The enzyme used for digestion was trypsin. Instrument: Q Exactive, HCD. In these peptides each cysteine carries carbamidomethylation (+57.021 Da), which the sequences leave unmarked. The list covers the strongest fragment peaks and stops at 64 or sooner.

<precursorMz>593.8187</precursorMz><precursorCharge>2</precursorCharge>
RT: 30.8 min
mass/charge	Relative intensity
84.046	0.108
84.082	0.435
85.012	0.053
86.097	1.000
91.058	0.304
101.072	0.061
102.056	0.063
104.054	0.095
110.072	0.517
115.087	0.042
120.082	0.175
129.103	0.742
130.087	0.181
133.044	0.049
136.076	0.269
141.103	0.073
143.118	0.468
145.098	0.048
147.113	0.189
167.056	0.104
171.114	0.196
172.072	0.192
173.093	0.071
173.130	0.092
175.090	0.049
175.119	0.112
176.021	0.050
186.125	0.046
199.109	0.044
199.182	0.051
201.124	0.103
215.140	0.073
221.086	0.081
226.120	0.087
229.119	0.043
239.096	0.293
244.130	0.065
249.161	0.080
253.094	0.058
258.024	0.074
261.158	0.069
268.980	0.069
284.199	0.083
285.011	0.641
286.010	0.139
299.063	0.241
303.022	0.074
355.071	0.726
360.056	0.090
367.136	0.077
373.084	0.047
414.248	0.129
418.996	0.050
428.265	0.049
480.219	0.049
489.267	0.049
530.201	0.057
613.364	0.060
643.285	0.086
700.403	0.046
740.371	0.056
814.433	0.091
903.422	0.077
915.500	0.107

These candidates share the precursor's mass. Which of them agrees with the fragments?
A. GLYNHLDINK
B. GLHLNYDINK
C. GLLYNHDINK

The answer is C. Counting the matched b and y ions gives 4 for A, 4 for B and 7 for C.

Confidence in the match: secure, 99%
Fragment ions: 147.113 (y1) | 261.158 (y2) | 489.267 (y4) | 740.371 (y6) | 903.422 (y7) | 171.114 (b2) | 284.199 (b3) | 129.103 (y1-H2O) | 130.087 (y1-NH3) | 244.130 (y2-NH3) | 143.118 (a2) | 367.136 (int. NHD) | 480.219 (int. NHDI) | 530.201 (int. YNHD) | 84.082 (K-NH3 immonium) | 86.097 (L/I immonium) | 110.072 (H immonium) | 136.076 (Y immonium)